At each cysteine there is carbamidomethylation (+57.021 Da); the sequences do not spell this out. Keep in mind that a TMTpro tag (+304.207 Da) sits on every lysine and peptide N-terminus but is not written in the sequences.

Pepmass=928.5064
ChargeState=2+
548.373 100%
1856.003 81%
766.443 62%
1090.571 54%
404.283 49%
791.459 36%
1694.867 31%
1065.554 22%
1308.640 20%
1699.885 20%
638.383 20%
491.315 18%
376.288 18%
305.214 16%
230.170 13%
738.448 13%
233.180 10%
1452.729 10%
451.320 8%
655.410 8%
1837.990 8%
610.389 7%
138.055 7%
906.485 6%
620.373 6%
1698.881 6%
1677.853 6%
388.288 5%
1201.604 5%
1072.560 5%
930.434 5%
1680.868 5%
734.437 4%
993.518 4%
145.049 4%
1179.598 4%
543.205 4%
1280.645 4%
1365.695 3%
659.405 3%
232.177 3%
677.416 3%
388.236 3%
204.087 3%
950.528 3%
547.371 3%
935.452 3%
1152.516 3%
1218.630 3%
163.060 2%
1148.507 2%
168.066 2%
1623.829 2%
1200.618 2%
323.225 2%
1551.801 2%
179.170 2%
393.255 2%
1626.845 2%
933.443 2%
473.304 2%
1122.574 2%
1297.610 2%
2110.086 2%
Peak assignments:
451.320 → y1
548.373 → y2
677.416 → y3
734.437 → y4
791.459 → y5
906.485 → y6
993.518 → y7
1090.571 → y8
1218.630 → y9
1365.695 → y10
1452.729 → y11
404.283 → b1
491.315 → b2
638.383 → b3
766.443 → b4
950.528 → b6
1065.554 → b7
1122.574 → b8
1179.598 → b9
1308.640 → b10
659.405 → y3-H2O
1072.560 → y8-H2O
1200.618 → y9-H2O
1201.604 → y9-NH3
473.304 → b2-H2O
620.373 → b3-H2O
376.288 → a1
610.389 → a3
738.448 → a4
1280.645 → a10
1856.003 → parent
543.205 → internal-PSDGGE
305.214 → cleaved tag
Call: VSFQPSDGGEPK [99%]
Molecular formula: C70[13C]14H132N16[15N]4O26
Intensity explained: 78%
From protein: Tenascin-X (TNXB, A0A9F5JBY9)
Location: 982-993
Taxon: Python bivittatus
Stretches of unproven order: none

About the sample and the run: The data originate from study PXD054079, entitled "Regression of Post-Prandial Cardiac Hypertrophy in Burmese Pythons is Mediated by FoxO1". The material is from Python bivittatus. Recorded for this sample: material: heart ventricle tissue; mixed: pooled feeding timepoints (TMT multiplex). Proteolytic enzyme: trypsin. Instrument | Q Exactive HF-X. Note that fragments of known charge are reported as if singly charged.